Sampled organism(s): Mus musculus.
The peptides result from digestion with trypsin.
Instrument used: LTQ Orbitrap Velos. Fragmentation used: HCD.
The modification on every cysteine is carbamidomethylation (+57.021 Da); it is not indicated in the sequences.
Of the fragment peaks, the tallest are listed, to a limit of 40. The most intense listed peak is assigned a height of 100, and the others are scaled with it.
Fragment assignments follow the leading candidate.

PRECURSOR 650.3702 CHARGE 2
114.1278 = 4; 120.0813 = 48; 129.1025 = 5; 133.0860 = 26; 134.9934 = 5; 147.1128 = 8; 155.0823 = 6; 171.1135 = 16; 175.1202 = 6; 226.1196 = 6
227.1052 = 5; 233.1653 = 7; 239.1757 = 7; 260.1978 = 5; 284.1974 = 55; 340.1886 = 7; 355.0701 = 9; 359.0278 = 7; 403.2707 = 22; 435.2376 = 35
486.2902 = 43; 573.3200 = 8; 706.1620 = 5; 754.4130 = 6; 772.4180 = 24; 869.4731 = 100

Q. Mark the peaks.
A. y1 +K 147.1128, y2 +L 260.1978, y4 +PE 486.2902, y5 +S 573.3200, y8 +GAA 772.4180, y9 +P 869.4731, y9^2+ 435.2376, b2 +LG 171.1135, b3 +L 284.1974, y1-H2O 129.1025, y8-H2O 754.4130, internal-PG 155.0823, internal-PGA 226.1196, internal-PEL 340.1886, immonium F 120.0813

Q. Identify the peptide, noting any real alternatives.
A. LGLFPGAASPELK (confidence 99%)

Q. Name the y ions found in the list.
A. y1, y2, y4, y5, y8 and y9.